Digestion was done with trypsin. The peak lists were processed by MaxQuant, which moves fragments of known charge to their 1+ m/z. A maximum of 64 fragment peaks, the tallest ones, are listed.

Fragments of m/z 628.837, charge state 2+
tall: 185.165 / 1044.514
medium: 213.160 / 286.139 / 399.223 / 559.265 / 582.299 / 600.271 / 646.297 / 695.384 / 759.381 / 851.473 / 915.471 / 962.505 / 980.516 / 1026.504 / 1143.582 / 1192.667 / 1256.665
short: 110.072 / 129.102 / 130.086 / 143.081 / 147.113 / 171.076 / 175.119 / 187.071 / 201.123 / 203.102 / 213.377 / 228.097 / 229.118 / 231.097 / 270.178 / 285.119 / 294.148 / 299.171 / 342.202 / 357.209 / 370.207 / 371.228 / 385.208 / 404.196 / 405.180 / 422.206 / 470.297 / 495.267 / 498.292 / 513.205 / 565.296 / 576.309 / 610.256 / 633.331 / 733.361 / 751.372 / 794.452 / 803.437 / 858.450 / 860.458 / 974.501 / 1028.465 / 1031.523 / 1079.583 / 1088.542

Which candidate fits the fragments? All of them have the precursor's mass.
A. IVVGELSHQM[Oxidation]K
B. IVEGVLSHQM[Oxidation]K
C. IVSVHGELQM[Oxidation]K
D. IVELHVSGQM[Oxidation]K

Candidate B. Number of matched b and y ions: 10 for A, 14 for B, 6 for C and 8 for D.

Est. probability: 0.99
Assigned peaks:
- Imm-H, 110.072
- y1-H2O, 129.102
- y1-NH3, 130.086
- y1, 147.113
- a2, 185.165
- int(EG), 187.071
- int(LS), 201.123
- b2, 213.160
- int(VE), 229.118
- int(VEG), 286.139
- y2, 294.148
- b3, 342.202
- a4, 371.228
- int(VEGV), 385.208
- b4, 399.223
- y3-H2O, 404.196
- y3-NH3, 405.180
- y3, 422.206
- a5, 470.297
- y4-CH4SO, 495.267
- b5, 498.292
- y4, 559.265
- y5-CH4SO, 582.299
- y5, 646.297
- y6-CH4SO, 695.384
- y6, 759.381
- y7-CH4SO, 794.452
- y8-CH4SO, 851.473
- y7, 858.450
- y8, 915.471
- y9-CH4SO, 980.516
- y9-H2O, 1026.504
- y9, 1044.514
- y10-CH4SO, 1079.583
- y10, 1143.582
- precursor, 1256.665